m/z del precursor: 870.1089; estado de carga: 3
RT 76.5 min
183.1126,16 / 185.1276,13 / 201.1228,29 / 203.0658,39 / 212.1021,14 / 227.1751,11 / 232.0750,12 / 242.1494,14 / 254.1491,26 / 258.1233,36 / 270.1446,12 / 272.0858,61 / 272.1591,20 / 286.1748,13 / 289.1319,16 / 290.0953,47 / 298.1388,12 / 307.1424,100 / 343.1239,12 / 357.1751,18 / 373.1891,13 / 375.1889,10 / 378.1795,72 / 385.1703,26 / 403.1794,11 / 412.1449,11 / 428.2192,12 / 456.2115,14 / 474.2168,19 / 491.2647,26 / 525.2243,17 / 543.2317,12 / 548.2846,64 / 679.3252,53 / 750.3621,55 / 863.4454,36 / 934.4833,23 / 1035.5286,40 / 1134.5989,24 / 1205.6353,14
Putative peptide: SDSLASAGATSVVAWAVTALAMGLAC(+57.02)K, probability 99%
PTMs: carbamidomethylation on C26; Formula: C112H186N30O37S2; Calculated mass: 2607.3037 Da; Mass error: +0.5 ppm; Explained intensity: 88%; Bonds covered: 15 of 26; Residues whose order the peaks leave open: S1-D2, S6-W15, C26-K27
Labelled peaks: 183.1126 is internal SL-H2O, 185.1276 is internal LA, 201.1228 is internal SL, 203.0658 is b2, 232.0750 is internal AC(+57.02), 242.1494 is internal GLA, 254.1491 is internal SLA-H2O, 258.1233 is internal AW, 272.0858 is b3-H2O, 272.1591 is internal SLA, 286.1748 is internal SVV, 289.1319 is y2-H2O, 290.0953 is b3, 307.1424 is y2, 373.1891 is internal LAMG, 375.1889 is a4, 378.1795 is y3, 385.1703 is b4-H2O, 403.1794 is b4, 456.2115 is b5-H2O, 474.2168 is b5, 491.2647 is y4, 548.2846 is y5, 679.3252 is y6, 750.3621 is y7, 863.4454 is y8, 934.4833 is y9, 1035.5286 is y10, 1134.5989 is y11, 1205.6353 is y12

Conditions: The peptides result from digestion with trypsin. Fragmentation was carried out by HCD.